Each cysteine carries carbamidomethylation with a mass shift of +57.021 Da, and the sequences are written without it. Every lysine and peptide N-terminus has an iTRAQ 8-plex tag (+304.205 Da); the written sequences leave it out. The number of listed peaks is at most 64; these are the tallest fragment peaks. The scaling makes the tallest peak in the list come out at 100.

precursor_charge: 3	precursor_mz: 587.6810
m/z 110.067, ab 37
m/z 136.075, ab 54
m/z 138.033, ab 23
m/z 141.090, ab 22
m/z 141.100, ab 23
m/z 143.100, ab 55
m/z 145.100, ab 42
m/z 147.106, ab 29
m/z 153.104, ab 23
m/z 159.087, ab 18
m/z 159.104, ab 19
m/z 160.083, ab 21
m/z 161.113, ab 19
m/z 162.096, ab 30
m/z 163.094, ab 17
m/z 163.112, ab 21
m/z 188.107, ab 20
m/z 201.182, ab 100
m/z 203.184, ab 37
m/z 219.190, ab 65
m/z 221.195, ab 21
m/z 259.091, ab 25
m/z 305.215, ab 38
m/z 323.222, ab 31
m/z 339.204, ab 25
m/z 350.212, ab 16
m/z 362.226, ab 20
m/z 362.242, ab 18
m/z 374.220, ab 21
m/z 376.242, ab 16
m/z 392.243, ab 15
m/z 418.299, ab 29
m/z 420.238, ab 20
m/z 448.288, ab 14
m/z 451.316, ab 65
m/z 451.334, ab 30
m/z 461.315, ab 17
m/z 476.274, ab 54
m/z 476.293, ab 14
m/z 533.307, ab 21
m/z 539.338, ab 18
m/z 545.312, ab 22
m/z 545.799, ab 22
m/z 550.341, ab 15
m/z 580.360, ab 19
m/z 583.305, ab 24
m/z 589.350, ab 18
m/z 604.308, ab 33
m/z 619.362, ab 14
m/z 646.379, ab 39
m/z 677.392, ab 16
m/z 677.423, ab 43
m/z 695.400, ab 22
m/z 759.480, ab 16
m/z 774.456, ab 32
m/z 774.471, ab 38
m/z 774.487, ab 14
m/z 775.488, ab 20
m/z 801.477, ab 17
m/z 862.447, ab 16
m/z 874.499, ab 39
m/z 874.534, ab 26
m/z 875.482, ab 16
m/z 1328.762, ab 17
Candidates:
  GNLGIDLPPEK: 99%
Mods: only the fixed ones | Formula: C65[13C]14H133N19[15N]2O23 | Calculated mass: 1760.0294 Da | Cleavages seen: 9 of 10 | Measured neutral mass: 1760.021 Da | Stretches of unproven order: G1-N2
Ion assignments: y3^2+ (339.204) | a2 (448.288) | y1 (451.316) | b2 (476.274) | y2 (580.360) | b3 (589.350) | b4 (646.379) | y3 (677.423) | b5 (759.480) | y4 (774.471) | b6 (874.499)

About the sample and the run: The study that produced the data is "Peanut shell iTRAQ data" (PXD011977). The sample derives from Arachis hypogaea. Experimental condition: run type: fraction series; material: shell; extract: high-pH reversed-phase peptide fraction; itraq channels: mixed treatment conditions. Protease: trypsin. Run on TripleTOF 5600.